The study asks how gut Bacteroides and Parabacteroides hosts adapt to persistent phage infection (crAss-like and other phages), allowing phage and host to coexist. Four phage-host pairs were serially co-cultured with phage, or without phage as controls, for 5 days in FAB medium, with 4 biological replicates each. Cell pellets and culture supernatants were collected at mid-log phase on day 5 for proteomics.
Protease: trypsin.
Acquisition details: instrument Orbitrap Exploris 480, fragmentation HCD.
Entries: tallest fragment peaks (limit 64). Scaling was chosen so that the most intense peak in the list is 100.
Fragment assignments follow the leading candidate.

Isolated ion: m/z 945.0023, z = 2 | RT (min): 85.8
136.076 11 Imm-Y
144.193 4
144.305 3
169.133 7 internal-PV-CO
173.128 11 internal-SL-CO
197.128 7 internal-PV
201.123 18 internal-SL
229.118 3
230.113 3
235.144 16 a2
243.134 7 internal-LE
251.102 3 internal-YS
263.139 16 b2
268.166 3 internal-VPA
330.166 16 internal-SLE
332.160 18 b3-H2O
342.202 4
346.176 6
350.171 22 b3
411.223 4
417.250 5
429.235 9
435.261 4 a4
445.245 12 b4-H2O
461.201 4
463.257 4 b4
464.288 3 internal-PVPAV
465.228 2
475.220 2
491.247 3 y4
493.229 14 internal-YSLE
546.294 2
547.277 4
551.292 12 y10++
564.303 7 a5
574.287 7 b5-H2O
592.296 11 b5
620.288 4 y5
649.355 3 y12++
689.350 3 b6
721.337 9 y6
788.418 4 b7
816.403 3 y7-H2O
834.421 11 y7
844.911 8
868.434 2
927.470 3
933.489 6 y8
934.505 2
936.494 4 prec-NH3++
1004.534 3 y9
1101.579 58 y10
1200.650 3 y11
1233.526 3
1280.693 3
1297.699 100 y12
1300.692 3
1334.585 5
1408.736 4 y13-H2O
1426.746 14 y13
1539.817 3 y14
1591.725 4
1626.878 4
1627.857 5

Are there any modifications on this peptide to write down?
Modifications to report: none.

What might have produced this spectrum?
* VYSLEPVPAVLTEEQSK: almost certain, 99%

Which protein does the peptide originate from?
beta-N-acetylhexosaminidase (DWZ32_01570, A0AB37MFR0, Bacteroides intestinalis), residues 458 to 474 (shared; other genes: 2).

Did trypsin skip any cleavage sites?
No.

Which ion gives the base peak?
Ion y12 is the peak at m/z 1297.699: the last 12 residues (PVPAVLTEEQSK), charge 1+.

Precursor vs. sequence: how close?
m/z calculated: 944.9988. Resulting error: +3.8 ppm.